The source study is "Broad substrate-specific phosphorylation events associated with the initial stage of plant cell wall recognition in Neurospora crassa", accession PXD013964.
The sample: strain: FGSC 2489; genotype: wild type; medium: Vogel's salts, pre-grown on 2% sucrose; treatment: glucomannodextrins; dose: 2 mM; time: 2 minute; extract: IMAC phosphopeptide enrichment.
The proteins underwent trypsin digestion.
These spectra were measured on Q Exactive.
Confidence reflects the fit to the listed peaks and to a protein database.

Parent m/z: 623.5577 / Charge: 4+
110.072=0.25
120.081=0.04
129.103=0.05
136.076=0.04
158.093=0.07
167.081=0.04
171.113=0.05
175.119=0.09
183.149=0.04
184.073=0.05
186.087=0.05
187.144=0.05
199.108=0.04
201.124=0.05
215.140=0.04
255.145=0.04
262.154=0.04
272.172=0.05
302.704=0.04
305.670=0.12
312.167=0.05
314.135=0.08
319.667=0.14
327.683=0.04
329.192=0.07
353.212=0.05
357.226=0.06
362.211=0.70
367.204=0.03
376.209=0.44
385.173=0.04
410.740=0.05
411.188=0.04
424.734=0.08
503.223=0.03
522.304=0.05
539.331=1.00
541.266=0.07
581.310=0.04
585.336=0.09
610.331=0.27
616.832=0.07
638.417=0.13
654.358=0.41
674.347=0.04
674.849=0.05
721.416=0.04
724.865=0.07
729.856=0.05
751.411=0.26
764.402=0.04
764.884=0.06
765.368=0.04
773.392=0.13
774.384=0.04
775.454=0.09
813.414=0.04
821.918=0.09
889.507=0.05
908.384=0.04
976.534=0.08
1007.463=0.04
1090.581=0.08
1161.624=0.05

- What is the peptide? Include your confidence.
  ISRLDS[Phospho]PPPTDAANSNHVPLGPR - confident

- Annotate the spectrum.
  539.331: y5, 376.209: b7-H3PO4++, 654.358: b6-H3PO4, 751.411: b7-H3PO4, 110.072: imm H, 773.392: y15++, 585.336: b5, 775.454: y7, 175.119: y1, 821.918: y16++, 976.534: y9, 314.135: PTD internal, 424.734: b8-H3PO4++, 1090.581: y10, 329.192: y3, 616.832: y12++, 158.093: y1-NH3, 724.865: y14++, 764.884: y15-NH3++, 357.226: b3, 522.304: y5-NH3, 186.087: AN internal, 171.113: LG internal, 1161.624: y11, 201.124: b2, 272.172: y2, 312.167: y3-NH3, 674.849: y13++ iso1, 889.507: y8, 674.347: y13++, 581.310: y11++, 199.108: PT internal, 255.145: y2-NH3, 327.683: b6-H3PO4++, 813.414: y16-NH3++, 411.188: PPTD internal, 385.173: PTDA internal

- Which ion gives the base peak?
  The identity of the m/z 539.331 peak is y5: the last 5 residues (PLGPR), charge 1+.

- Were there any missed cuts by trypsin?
  1 found, after R3.